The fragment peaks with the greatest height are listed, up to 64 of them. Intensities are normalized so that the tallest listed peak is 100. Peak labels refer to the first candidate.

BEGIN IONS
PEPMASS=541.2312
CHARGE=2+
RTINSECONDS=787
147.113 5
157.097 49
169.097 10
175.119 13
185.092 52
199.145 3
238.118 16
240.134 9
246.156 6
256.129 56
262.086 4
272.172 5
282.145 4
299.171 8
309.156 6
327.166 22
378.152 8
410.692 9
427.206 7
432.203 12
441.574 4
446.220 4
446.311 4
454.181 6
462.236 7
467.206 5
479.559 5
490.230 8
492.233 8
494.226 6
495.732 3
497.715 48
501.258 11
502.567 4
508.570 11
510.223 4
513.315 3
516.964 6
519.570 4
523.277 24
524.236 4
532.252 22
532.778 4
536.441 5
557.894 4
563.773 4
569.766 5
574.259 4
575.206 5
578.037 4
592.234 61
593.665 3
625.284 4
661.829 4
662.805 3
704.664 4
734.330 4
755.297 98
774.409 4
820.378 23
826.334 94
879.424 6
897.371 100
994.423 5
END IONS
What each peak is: a2 = 157.097 | PA internal = 169.097 | y1 = 175.119 | b2 = 185.092 | b3-H2O = 238.118 | PAA internal = 240.134 | b3 = 256.129 | y2 = 272.172 | a4 = 299.171 | b4-H2O = 309.156 | b4 = 327.166 | y5++ = 378.152 | y3 = 432.203 | a5 = 462.236 | b5 = 490.230 | y8++ = 497.715 | y4-NH3 = 575.206 | y4 = 592.234 | y5 = 755.297 | y6 = 826.334 | y7 = 897.371 | y8 = 994.423
First choice: SPAAYC[+57.0215]C[+57.0215]PR (near certain)
Chemical formula: C44H68N14O14S2
Error: -0.2 ppm
Intensity explained: 73%
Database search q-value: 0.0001
Stretches of unproven order: none

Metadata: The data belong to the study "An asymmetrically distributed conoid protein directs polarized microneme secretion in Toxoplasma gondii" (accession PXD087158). Source species: Toxoplasma gondii ME49. Sample conditions: extract: streptavidin enrichment of biotinylated proteins, in-gel tryptic digest. The sample was digested using trypsin.